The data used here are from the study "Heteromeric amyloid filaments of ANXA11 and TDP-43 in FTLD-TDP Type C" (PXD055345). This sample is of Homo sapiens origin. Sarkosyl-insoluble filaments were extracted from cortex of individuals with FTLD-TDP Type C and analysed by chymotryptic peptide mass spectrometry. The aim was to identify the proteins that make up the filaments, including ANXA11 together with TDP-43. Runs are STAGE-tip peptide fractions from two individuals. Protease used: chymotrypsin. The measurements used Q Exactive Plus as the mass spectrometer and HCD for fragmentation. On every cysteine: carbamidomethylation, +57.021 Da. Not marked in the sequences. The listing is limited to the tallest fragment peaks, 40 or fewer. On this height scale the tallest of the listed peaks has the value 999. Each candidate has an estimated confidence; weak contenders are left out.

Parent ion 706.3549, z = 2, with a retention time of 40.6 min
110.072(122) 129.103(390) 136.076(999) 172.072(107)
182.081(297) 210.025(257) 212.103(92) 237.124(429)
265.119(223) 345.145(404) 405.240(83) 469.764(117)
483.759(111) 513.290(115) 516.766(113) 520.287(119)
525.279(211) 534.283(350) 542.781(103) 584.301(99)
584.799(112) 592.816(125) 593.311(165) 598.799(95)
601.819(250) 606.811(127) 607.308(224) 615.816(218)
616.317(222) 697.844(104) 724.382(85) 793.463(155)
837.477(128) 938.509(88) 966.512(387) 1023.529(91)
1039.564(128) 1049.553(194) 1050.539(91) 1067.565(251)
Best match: GNGKRPNLETYY
Conf.: secure, 99%
Elemental formula: C62H94N18O20
Monoisotopic mass: 1410.6892 Da
Precursor mass error: +4.3 ppm
Intensity explained: 71%
Backbone bonds with an ion: 7 of 11
Source protein: Ganglioside-induced differentiation-associated protein 1 (GDAP1, Q8TB36)
Location: 269-280
Precursor neutral mass: 1410.695 Da
Marked peaks: imm(Y) at 136.076, b2 at 172.072, y1 at 182.081, internal-PN at 212.103, internal-TY-28 at 237.124, internal-TY at 265.119, y2 at 345.145, b9(2+) at 483.759, b5 at 513.290, b10-18(2+) at 525.279, b10(2+) at 534.283, b6-17 at 593.311, b11-18(2+) at 606.811, b11-17(2+) at 607.308, b11(2+) at 615.816, b11(2+) M+1 at 616.317, parent-17(2+) at 697.844, b7 at 724.382, b8 at 837.477, b9 at 966.512, a10 at 1039.564, b10-18 at 1049.553, b10-17 at 1050.539, b10 at 1067.565